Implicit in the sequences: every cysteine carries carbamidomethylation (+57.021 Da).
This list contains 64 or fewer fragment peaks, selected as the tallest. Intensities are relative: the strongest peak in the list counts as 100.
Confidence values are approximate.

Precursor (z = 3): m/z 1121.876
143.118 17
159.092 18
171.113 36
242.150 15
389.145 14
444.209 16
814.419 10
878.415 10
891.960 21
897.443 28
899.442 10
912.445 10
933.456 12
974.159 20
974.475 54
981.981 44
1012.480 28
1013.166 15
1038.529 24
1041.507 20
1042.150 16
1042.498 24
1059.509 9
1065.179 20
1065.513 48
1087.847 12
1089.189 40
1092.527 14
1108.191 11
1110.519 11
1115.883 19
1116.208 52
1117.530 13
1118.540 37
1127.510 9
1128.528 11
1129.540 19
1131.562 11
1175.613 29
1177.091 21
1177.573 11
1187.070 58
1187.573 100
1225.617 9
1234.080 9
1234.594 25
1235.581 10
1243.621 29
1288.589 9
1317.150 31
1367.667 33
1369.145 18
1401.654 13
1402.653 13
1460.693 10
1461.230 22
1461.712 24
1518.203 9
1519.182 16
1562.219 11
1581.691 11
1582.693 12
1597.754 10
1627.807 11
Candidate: VAASDWTFLHCLPRKPEEVDDEVFYSPR (prob. 99%)
Elemental formula: C152H223N39O46S
Backbone bonds with an ion: 16 of 27
Species: Homo sapiens
Order not fixed by the main ion series: V1-A2, R14-K15, P16-V19, E22-R28
Annotation: 1187.573 (y19++ iso1) | 1187.070 (y19++) | 1116.208 (parent-NH3+++) | 1065.513 (y26+++ iso1) | 981.981 (y16++) | 1118.540 (y18++) | 171.113 (b2) | 1367.667 (y22++) | 1317.150 (y21++) | 1243.621 (y20++) | 897.443 (y7) | 1012.480 (y8) | 1234.594 (y20-H2O++) | 1038.529 (y17++) | 891.960 (b15++) | 1065.179 (y26+++) | 1115.883 (parent-H2O+++) | 159.092 (imm W) | 143.118 (a2) | 444.209 (b5) | 242.150 (b3) | 389.145 (int SDW) | 1402.653 (b12 iso1) | 1401.654 (b12) | 933.456 (y15++) | 1582.693 (y13 iso1) | 1128.528 (b10) | 1581.691 (y13) | 1110.519 (b10-H2O) | 1460.693 (y23++) | 878.415 (b8) | 1234.080 (b21++) | 1127.510 (y9) | 1288.589 (b11) | 1518.203 (y24++)

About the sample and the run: Sampled organism(s): Homo sapiens. Conditions of this sample: method: Q Exactive, LC-MS/MS. The enzyme used for digestion was trypsin. The method of fragmentation was HCD.